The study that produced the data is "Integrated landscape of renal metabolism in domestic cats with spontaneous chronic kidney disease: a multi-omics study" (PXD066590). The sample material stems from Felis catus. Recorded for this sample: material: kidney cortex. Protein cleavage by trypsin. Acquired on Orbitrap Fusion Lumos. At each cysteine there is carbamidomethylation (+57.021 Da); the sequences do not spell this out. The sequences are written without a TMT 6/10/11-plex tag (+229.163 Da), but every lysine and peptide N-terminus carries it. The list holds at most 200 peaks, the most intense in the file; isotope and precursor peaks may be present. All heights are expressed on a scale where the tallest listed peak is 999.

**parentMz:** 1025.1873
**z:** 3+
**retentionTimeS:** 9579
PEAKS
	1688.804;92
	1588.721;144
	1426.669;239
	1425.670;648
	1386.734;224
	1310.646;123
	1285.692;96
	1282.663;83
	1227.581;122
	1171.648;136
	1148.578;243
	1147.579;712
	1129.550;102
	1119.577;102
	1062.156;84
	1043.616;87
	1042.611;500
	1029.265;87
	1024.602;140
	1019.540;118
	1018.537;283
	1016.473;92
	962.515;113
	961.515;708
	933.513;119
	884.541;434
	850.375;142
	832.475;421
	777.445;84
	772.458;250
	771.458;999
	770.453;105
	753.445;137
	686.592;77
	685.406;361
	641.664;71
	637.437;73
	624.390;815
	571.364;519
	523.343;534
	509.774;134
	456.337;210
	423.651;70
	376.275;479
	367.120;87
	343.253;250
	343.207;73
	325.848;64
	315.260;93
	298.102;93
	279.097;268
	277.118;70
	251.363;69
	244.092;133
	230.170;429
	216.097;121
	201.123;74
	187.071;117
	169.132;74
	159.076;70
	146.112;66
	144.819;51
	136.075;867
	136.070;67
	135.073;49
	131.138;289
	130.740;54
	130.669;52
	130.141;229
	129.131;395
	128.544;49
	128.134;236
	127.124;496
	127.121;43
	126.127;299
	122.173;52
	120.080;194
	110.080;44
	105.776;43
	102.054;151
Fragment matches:
376.275: y1
523.343: y2
624.390: y3
771.458: y4
884.541: y5
1042.611: y7
1171.648: y8
1285.692: y9
1386.734: y10
343.253: b1
456.337: b2
571.364: b3
685.406: b4
832.475: b5
961.515: b6
1018.537: b7
1147.579: b8
1310.646: b9
1425.670: b10
1588.721: b11
753.445: y4-18
315.260: a1
1119.577: a8
159.076: GT internal
187.071: EG internal
201.123: VT internal
216.097: TN internal
244.092: NE internal
277.118: FE internal
279.097: YD internal
102.054: Imm-E
120.080: Imm-F
136.075: Imm-Y
230.170: cleaved tag
126.127: tag reporter
127.121: tag reporter
127.124: tag reporter
128.134: tag reporter
129.131: tag reporter
130.141: tag reporter
131.138: tag reporter
772.458: y4 13C
962.515: b6 13C
1019.540: b7 13C
1043.616: y7 13C
1148.578: b8 13C
1426.669: b10 13C
Candidate peptides:
- LIDNFEGEYDYVTNEGTLFTFK (99%)
Modifications: only the fixed ones
Molecular formula: C137[13C]8H211N27[15N]2O44
Precursor mass error: +0.9 ppm
Bonds covered: 20 of 21
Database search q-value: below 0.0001
Species: Felis catus